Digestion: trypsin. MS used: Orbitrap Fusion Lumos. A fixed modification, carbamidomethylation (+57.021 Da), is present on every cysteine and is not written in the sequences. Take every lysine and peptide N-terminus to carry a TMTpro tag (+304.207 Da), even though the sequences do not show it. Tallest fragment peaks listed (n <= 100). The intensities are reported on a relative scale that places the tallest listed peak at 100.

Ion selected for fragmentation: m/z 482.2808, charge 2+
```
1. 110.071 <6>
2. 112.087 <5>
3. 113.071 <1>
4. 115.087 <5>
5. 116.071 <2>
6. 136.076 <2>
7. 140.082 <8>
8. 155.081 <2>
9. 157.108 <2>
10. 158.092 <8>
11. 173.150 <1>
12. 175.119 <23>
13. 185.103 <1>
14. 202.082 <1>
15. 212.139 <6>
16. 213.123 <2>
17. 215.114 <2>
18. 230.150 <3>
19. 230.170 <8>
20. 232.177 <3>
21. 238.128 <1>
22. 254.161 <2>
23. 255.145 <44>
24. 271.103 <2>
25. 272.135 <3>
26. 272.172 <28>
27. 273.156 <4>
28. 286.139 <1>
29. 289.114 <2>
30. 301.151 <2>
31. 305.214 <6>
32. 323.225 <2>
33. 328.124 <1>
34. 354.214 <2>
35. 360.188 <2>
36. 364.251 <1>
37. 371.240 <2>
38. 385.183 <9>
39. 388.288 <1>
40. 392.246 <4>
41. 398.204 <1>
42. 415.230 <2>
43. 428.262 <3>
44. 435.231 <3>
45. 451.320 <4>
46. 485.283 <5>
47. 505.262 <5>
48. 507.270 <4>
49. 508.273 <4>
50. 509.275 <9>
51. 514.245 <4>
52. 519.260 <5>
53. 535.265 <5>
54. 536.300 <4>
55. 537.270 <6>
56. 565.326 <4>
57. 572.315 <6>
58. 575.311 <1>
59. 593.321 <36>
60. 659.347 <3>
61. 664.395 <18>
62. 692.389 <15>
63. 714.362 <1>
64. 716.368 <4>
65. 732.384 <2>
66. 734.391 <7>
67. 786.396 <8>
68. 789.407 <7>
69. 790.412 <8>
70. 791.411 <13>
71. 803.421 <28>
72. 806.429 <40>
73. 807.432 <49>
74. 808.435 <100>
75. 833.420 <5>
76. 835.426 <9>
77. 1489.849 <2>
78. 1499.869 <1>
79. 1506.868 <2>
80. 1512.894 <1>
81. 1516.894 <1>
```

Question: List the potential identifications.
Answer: SSGGVPR
Match confidence: 99%

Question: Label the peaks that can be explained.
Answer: 112.09 -> imm. R-NH3 | 157.11 -> y1-H2O | 158.09 -> y1-NH3 | 175.12 -> y1 | 202.08 -> SGG internal | 254.16 -> y2-H2O | 255.15 -> y2-NH3 | 272.17 -> y2 | 301.15 -> SGGV internal | 305.21 -> cleaved tag | 354.21 -> y3-NH3 | 364.25 -> a1 | 371.24 -> y3 | 392.25 -> b1 | 428.26 -> y4 | 485.28 -> y5 | 536.30 -> b3 | 565.33 -> a4 | 572.32 -> y6 | 575.31 -> b4-H2O | 593.32 -> b4 | 664.40 -> a5 | 692.39 -> b5

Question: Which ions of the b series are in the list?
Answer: b1, b3, b4 and b5.

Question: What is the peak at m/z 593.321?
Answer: The peak at m/z 593.321 belongs to b4, i.e. the first 4 residues (SSGG), charge 1+.